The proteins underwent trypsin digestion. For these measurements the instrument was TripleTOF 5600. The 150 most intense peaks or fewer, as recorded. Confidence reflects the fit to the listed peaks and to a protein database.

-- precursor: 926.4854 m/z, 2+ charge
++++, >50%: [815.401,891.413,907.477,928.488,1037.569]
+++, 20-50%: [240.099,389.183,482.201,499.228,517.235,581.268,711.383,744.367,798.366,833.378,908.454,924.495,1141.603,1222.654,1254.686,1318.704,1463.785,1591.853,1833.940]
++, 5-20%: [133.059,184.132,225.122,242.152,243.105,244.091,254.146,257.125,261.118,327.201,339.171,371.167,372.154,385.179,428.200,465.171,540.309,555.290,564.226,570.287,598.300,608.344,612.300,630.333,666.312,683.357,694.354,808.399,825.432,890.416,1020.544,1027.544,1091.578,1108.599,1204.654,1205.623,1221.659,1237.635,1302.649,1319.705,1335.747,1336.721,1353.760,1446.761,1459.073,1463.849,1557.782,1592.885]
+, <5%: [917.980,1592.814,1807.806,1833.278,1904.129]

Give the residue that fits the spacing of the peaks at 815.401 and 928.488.
Gap: 113.087 | Match: leucine or isoleucine (L/I) | Residue mass: 113.084

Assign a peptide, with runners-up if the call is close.
QNANAVLNVIANLQQQN - very high, 99%

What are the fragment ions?
y7 at 815.401 | y8 at 928.488 | b10 at 1037.569 | b9-NH3 at 907.477 | b9 at 924.495 | y10 at 1141.603 | b6-NH3 at 581.268 | b5-NH3 at 482.201 | b5 at 499.228 | y6 at 744.367 | b14 at 1463.785 | y4 at 517.235 | b7 at 711.383 | y7-NH3 at 798.366 | y11 at 1254.686 | y3 at 389.183 | b15 at 1591.853 | b13-NH3 at 1318.704 | b12 at 1222.654 | b2 at 243.105 | b8-NH3 at 808.399 | b8 at 825.432 | b13 at 1335.747 | y12 at 1353.760 | y2 at 261.118 | y5 at 630.333 | y9 at 1027.544 | b12-NH3 at 1205.623 | b11 at 1108.599 | b6 at 598.300 | b10-NH3 at 1020.544 | y2-NH3 at 244.091 | internal QQ at 257.125 | y3-H2O at 371.167 | b7-NH3 at 694.354 | y3-NH3 at 372.154 | internal LQ at 242.152 | b12-H2O at 1204.654 | y11-NH3 at 1237.635 | b11-NH3 at 1091.578 | y1 at 133.059 | b13-NH3 iso1 at 1319.705 | y12-NH3 at 1336.721 | b14-NH3 at 1446.761 | y15-NH3 at 1592.814 | precursor-NH3 2+ at 917.980

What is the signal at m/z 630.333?
m/z 630.333 is labelled y5, which refers to the last 5 residues (LQQQN), charge 1+.